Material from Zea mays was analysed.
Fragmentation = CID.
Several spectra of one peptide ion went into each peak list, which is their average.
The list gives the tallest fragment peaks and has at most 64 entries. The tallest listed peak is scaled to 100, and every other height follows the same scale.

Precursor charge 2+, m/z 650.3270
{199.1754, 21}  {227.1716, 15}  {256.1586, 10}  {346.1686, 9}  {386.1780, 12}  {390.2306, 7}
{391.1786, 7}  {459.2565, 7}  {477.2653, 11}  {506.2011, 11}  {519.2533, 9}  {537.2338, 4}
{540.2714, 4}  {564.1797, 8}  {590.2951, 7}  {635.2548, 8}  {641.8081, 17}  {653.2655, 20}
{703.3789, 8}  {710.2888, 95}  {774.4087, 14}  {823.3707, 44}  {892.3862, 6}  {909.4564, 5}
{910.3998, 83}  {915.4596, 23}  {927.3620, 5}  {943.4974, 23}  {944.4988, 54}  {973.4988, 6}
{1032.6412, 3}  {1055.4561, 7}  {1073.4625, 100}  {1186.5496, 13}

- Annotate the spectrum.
  199.18 a2, 227.17 b2, 390.23 b3, 391.18 y3, 459.26 b4-H2O, 477.27 b4, 506.20 y4, 537.23 y9(2+), 635.25 y5-H2O, 641.81 precursor-NH3(2+), 653.27 y5, 710.29 y6, 823.37 y7, 892.39 y8-H2O, 909.46 b8, 910.40 y8, 1055.46 y9-H2O, 1073.46 y9, 1186.55 y10

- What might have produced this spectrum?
  ILYSLGFDDEK
ID confidence: 99%

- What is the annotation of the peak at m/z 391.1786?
  m/z 391.1786 = y3; the last 3 residues (DEK), charge 1+.

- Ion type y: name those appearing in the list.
  y3, y4, y5, y6, y7, y8, y9 and y10.

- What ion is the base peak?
  That's y9 at m/z 1073.4625, in other words the last 9 residues (YSLGFDDEK), charge 1+.

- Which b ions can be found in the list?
  b2, b3, b4 and b8.